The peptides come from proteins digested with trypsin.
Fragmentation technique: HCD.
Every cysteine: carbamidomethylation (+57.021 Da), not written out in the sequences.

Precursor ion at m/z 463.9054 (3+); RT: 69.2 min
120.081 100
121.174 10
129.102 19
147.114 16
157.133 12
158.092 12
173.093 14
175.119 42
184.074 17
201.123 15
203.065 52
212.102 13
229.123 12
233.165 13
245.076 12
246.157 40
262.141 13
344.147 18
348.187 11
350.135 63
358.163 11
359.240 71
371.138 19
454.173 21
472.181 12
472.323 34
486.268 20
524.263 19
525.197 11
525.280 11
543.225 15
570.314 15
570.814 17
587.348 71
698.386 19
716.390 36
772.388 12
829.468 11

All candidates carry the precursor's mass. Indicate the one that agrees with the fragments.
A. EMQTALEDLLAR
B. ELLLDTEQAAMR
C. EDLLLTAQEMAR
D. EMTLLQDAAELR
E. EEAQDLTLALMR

(A)
Ion types: b and y; matched: 7 for A, 1 for B, 4 for C, 1 for D and 1 for E.

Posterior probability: 0.99
Interpreted peaks:
y1-17	158.092
int(TA)	173.093
y1	175.119
int(ED)	245.076
y2	246.157
int(LED)	358.163
y3	359.240
b3-18	371.138
b4-18	472.181
y4	472.323
b5-18	543.225
y5-17	570.314
y5	587.348
y6-18	698.386
y6	716.390
y7	829.468